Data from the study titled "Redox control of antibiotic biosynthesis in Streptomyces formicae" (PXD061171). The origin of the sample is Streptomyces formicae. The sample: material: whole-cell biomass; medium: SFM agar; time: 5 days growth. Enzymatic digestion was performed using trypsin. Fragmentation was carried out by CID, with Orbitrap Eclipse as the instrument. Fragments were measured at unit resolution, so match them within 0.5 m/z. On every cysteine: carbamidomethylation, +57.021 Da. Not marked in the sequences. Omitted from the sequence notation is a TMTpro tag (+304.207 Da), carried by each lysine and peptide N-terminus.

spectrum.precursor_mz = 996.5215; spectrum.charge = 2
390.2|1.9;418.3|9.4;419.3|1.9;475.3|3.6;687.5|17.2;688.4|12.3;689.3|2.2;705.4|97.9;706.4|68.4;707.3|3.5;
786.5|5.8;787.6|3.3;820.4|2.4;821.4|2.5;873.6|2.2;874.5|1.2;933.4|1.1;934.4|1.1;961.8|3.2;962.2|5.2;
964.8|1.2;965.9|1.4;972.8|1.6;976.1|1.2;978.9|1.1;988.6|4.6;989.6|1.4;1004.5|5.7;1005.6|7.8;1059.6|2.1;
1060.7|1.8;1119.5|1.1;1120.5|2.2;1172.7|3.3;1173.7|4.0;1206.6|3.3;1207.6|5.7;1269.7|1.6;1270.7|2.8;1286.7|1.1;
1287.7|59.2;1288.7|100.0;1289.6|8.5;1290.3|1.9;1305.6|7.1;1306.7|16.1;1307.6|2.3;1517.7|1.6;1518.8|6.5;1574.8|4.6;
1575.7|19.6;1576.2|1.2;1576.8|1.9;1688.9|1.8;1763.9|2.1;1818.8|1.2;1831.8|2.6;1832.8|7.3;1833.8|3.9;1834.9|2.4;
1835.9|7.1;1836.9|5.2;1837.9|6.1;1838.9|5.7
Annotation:
  418.3 b(1)
  419.3 b(1) isotope
  475.3 b(2)
  687.5 b(4)
  705.4 y(6)
  786.5 b(5)
  787.6 b(5) isotope
  820.4 y(7)
  873.6 b(6)
  874.5 b(6) isotope
  988.6 b(7)
  989.6 b(7) isotope
  1004.5 y(9)
  1059.6 b(8)
  1172.7 b(9)
  1206.6 y(11)
  1269.7 b(10)-H2O
  1270.7 b(10)-NH3
  1287.7 b(10)
  1288.7 y(12)-NH3
  1289.6 y(12)-NH3 isotope
  1305.6 y(12)
  1574.8 y(15)
Likeliest peptide: LGPDVSDALDPNFATR 99%
Modifications: only the fixed ones; Monoisotopic mass: 1991.0285 Da; Bonds covered: 9 of 15; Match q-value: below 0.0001; Protein match: N-Acetyl-D-glucosamine ABC transport system, sugar-binding protein (KY5_5558c, A0A291QGC8); Species: Streptomyces formicae